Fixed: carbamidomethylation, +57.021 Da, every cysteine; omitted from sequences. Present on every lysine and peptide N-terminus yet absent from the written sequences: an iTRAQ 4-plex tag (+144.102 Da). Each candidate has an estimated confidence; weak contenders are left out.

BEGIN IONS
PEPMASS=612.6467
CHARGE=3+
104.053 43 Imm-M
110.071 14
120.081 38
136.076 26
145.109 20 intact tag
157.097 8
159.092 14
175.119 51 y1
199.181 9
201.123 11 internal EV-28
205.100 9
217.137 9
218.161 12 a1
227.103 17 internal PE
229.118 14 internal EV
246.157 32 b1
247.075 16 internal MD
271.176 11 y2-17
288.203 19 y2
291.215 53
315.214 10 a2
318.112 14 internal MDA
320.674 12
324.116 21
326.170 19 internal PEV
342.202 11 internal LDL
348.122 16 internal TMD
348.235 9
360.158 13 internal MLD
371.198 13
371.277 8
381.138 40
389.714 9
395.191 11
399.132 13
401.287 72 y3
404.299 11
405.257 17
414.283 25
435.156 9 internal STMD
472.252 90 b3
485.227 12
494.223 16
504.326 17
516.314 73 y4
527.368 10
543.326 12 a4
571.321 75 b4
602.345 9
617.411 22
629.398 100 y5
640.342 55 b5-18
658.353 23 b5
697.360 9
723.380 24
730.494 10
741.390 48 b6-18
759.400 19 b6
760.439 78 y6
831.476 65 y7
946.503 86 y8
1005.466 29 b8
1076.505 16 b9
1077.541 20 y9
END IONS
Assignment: TPEVSTMDAMLDLIR
Match confidence: firm
Modifications: only the fixed ones | Molecular formula: C75[13C]3H134N19[15N]O26S2 | Calculated monoisotopic mass: 1834.9291 Da | Share of listed intensity explained: 71% | Backbone bonds with an ion: 13 of 14 | From protein: Excitatory amino acid transporter 3 (Slc1a1, P51906) | Residues: 133-147 | Neutral mass: 1834.918 Da

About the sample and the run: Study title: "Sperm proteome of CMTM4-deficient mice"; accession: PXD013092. The sample comes from Mus musculus. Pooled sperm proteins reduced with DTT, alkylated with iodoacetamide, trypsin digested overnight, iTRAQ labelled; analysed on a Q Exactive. Recorded for this sample: material: sperm; itraq mix: Cmtm4 knockout and wild type. The sample was digested using trypsin. The mass spectrometer was Q Exactive.